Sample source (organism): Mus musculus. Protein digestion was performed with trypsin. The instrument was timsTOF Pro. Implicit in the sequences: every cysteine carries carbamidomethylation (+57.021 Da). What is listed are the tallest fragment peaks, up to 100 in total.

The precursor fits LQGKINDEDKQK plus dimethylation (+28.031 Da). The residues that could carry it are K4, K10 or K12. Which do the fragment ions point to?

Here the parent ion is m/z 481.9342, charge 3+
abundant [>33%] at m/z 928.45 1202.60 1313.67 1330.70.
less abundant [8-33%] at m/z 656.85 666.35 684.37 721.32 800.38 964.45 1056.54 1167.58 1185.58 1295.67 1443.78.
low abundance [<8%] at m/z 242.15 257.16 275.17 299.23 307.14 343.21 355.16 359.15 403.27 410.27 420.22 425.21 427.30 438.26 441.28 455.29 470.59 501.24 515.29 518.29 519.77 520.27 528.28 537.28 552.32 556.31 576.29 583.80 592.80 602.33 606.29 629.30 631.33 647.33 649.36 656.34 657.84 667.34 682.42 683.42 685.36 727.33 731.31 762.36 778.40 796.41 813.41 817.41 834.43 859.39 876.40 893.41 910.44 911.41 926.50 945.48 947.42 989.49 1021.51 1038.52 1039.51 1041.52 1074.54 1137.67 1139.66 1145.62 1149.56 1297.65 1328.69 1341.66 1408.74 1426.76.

Supporting ion data: y3 at 403.27, y4 at 518.29 and y5 at 647.33. Fit: K4, not K10. y3 at 403.27, y4 at 518.29 and y5 at 647.33: consistent with K4, not with K12. The site is K4: LQGK[+28.0313]INDEDKQK.

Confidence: 90%
Fragment matches: y2 at 275.17, y3 at 403.27, y4 at 518.29, y5 at 647.33, y6 at 762.36, y7 at 876.40, y8 at 989.49, y9 at 1145.62, y11 at 1330.70, b4 at 455.29, b6 at 682.42, b8 at 926.50, b9 at 1041.52, y2-H2O at 257.16, y7-NH3 at 859.39, y11-NH3 at 1313.67, y11-H2O^2 at 656.85, a4 at 427.30, precursor at 1443.78